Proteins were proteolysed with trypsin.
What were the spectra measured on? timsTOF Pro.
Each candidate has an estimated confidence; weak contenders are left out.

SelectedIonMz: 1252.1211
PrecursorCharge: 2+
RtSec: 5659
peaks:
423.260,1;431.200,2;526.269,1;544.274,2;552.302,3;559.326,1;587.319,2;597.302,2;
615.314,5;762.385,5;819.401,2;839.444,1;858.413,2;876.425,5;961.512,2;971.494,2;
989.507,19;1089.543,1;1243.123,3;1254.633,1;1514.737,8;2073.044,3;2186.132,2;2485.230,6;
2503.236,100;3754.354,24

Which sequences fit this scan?
EGMILAFGGLPGDGVSYSSIEYLK 99%

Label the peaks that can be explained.
423.260 y3
431.200 b4
526.269 b5-H2O
544.274 b5
552.302 y4
587.319 a6
597.302 b6-H2O
615.314 b6
762.385 b7
819.401 b8
839.444 y7
858.413 b9-H2O
876.425 b9
961.512 a10
971.494 b10-H2O
989.507 b10
1089.543 y9
1243.123 parent-H2O 2+
1514.737 y14
2073.044 y20
2186.132 y21
2503.236 parent

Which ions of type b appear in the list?
b4, b5, b6, b7, b8, b9 and b10.

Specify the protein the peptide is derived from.
Sex hormone-binding globulin (shbg, A0A1S3N6W1, Salmo salar), residues 340 to 363.

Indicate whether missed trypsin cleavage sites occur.
Count: 0.

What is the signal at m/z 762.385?
That's b7 at m/z 762.385, in other words the first 7 residues (EGMILAF), charge 1+.